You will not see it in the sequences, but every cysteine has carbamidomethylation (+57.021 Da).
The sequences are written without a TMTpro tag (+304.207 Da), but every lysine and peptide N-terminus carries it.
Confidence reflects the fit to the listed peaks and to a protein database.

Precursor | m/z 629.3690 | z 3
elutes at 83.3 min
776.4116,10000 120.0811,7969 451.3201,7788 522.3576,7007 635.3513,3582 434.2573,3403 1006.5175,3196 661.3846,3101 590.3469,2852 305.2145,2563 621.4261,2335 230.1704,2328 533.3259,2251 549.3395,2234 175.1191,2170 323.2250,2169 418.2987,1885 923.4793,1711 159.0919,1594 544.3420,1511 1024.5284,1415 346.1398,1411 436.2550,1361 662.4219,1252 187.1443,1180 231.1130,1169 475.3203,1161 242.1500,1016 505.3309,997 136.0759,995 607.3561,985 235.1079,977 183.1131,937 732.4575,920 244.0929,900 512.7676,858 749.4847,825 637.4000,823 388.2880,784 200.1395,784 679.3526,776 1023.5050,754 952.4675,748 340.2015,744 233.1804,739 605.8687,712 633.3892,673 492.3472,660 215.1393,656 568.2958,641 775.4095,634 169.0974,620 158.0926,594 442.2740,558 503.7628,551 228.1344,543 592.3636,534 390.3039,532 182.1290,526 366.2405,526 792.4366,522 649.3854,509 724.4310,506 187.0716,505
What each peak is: y1+ +K at 451.3201; y2+ +A at 522.3576; y3+ +V at 621.4261; y4+ +Q at 749.4847; b1+ +E at 434.2573; b2+ +V at 533.3259; b3+ +G at 590.3469; b4+ +A at 661.3846; b5+ +D at 776.4116; b6+ +F at 923.4793; b7+ +T at 1024.5284; y4-NH3+ at 732.4575; b7-H2O+ at 1006.5175; a2+ at 505.3309; a4+ at 633.3892; int. AD at 187.0716; int. TI-CO at 187.1443; int. QV-CO at 200.1395; int. TI at 215.1393; int. QV at 228.1344; int. IQ at 242.1500; int. GAD at 244.0929; Imm-F at 120.0811; whole tag at 305.2145
Putative peptide: EVGADFTIQVAK
Est. probability: 0.99
Next best: none
Mods: only the fixed ones | Molecular formula: C73[13C]14H142N16[15N]4O25 | Theoretical neutral mass: 1885.0806 Da

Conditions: The sample was obtained from Rattus norvegicus. Digestion of the proteins employed trypsin. Instrument used: Q Exactive HF. Fragmentation used: HCD.